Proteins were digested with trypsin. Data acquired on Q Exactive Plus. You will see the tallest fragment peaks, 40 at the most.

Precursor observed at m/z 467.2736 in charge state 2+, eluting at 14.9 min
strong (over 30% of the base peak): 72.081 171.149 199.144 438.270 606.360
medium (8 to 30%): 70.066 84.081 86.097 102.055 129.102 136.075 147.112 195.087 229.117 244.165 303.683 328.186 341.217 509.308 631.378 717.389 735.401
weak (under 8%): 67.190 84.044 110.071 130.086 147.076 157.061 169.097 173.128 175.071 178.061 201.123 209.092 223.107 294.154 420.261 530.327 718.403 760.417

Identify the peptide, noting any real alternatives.
VVEPAPPPK (prob. 99%)

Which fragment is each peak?
- 70.066: Imm-P
- 72.081: Imm-V
- 84.044: Imm-E-H2O
- 84.081: Imm-K-NH3
- 102.055: Imm-E
- 129.102: y1-H2O
- 130.086: y1-NH3
- 147.112: y1
- 169.097: internal PA
- 171.149: a2
- 199.144: b2
- 201.123: internal VE-CO
- 229.117: internal VE
- 244.165: y2
- 303.683: y6++
- 328.186: b3
- 341.217: y3
- 420.261: y4-H2O
- 438.270: y4
- 509.308: y5
- 606.360: y6
- 717.389: y7-H2O
- 735.401: y7

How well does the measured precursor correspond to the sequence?
The m/z should be 467.2738 in theory, so the error is -0.5 ppm.

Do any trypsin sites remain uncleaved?
No.

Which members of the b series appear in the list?
b2 and b3.

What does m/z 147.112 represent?
Assignment for m/z 147.112: y1, i.e. the last residue (K), charge 1+.